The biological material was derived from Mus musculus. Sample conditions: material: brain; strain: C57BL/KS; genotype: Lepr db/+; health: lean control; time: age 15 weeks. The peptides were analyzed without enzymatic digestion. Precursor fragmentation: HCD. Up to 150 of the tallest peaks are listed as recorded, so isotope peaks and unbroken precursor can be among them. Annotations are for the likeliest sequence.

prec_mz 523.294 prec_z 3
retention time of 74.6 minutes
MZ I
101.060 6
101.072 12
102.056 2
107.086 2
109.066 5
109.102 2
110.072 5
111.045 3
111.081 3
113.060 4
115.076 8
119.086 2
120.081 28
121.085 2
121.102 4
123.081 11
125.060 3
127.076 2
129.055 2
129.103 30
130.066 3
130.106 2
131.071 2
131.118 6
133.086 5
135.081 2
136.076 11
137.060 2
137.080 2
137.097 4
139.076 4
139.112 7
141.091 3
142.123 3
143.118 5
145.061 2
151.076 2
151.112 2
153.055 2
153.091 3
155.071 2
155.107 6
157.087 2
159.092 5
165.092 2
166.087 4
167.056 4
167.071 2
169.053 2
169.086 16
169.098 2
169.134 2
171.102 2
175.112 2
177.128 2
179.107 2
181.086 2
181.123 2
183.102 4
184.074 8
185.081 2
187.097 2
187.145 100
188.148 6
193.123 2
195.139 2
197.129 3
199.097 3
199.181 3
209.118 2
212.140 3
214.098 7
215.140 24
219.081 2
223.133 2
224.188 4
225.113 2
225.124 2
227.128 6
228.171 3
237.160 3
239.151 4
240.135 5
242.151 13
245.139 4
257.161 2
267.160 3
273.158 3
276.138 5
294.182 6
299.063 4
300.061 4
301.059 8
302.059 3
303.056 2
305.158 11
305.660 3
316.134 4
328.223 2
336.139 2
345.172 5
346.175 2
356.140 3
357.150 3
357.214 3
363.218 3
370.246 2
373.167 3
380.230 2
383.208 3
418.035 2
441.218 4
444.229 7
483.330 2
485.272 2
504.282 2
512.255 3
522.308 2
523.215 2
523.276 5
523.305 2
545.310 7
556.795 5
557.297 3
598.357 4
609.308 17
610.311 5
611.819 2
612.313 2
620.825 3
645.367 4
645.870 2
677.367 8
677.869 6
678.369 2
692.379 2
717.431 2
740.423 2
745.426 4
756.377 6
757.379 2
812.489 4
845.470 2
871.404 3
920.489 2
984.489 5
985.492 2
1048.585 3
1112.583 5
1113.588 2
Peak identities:
101.072	immonium Q
120.081	immonium F
121.085	immonium F M+1
166.087	y1
187.145	a2
188.148	a2 M+1
197.129	b2-H2O
215.140	b2
273.158	y5-CH4SO++
294.182	y2
305.158	y5++
305.660	y5++ M+1
316.134	internal PAM[Oxidation]
328.223	b3
357.214	internal KLD
370.246	internal LQK
441.218	y3
444.229	internal PAM[Oxidation]K
483.330	internal LLQK
485.272	internal QKLD
504.282	internal KLDF
512.255	y4
545.310	y5-CH4SO
556.795	y9++
557.297	y9++ M+1
609.308	y5
610.311	y5 M+1
611.819	y10-H2O++
612.313	y10-NH3++
620.825	y10++
645.367	y11-CH4SO++
645.870	y11-CH4SO++ M+1
677.367	y11++
677.869	y11++ M+1
678.369	y11++ M+2
692.379	y6-CH4SO
756.377	y6
757.379	y6 M+1
812.489	b7
871.404	y7
920.489	y8-CH4SO
984.489	y8
985.492	y8 M+1
1048.585	y9-CH4SO
1112.583	y9
1113.588	y9 M+1
Rank 1: TLLQKLDFPAM[Oxidation]KF [near certain]
Elemental formula: C74H118N16O19S
Matched intensity: 46%
Bonds covered: 11 of 12
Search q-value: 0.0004
Protein: Lactoylglutathione lyase (Glo1, Q9CPU0)
Protein positions: 56-68
Species: Mus musculus
Neutral mass: 1566.860 Da